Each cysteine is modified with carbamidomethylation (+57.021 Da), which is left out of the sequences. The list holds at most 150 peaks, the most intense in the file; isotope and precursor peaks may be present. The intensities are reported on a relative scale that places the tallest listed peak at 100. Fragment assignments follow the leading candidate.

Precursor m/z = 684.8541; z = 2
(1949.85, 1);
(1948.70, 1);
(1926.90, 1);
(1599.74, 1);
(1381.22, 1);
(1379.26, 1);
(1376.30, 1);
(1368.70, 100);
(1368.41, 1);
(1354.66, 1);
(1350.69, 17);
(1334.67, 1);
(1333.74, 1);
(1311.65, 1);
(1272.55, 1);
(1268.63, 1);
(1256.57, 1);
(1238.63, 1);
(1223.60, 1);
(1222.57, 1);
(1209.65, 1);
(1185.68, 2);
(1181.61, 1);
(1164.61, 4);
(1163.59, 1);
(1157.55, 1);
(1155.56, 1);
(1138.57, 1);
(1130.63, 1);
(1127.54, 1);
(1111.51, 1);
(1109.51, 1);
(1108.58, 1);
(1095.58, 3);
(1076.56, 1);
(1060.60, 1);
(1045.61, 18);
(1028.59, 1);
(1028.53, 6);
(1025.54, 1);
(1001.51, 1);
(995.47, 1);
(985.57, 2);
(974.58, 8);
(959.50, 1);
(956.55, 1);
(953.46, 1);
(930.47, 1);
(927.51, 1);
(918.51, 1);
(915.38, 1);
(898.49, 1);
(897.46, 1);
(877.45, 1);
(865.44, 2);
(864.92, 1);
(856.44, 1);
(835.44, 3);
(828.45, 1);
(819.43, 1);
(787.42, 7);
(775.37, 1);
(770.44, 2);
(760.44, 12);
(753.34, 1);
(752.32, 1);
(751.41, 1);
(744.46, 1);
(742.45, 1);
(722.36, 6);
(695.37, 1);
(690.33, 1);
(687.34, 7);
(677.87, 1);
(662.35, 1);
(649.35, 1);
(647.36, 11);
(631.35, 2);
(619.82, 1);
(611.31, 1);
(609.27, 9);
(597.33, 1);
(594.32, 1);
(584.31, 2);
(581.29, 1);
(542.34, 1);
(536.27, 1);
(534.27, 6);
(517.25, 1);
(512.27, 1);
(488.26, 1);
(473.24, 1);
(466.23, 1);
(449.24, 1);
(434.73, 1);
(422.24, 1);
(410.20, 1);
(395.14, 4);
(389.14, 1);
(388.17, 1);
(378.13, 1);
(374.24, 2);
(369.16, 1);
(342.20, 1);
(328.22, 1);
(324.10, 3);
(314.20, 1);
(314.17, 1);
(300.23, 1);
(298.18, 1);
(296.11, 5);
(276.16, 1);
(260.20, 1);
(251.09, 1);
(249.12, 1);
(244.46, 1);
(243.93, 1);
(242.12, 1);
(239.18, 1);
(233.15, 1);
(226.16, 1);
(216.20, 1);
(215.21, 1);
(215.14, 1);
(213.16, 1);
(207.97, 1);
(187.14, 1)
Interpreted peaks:
  260.20 y2
  374.24 y3
  534.27 y4
  647.36 y5
  760.44 y6
  974.58 y7
  1045.61 y8
  324.10 b2
  395.14 b3
  609.27 b4
  722.36 b5
  835.44 b6
  995.47 b7
  1109.51 b8
  517.25 y4-NH3
  1028.59 y8-NH3
  296.11 a2
  1368.70 precursor
  388.17 ICN internal
Candidates, best first:
  CYAK[hydroxyisobutyryl]IICNLK (high)
PTMs: hydroxyisobutyrylation on K4 | Elemental formula: C60H101N15O17S2 | Calculated monoisotopic mass: 1367.6941 Da | Matched intensity: 63% | Bond coverage: 7 of 9 | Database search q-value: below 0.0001 | Source protein: Thioredoxin reductase 1, cytoplasmic (Txnrd1, Q9JMH6) | Residues: 535-544 | Taxon: Mus musculus | Measured neutral mass: 1367.694 Da | Order not shown by the fragments: C1-Y2, L9-K10

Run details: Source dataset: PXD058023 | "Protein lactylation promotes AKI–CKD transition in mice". The sample under study is from Mus musculus. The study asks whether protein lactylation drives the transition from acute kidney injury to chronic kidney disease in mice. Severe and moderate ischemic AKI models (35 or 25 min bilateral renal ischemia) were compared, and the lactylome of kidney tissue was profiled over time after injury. Recorded for this sample: material: kidney. The protease used was trypsin. The spectra were recorded on timsTOF Pro. Fragments with a clear isotope pattern were recalculated as singly charged ions.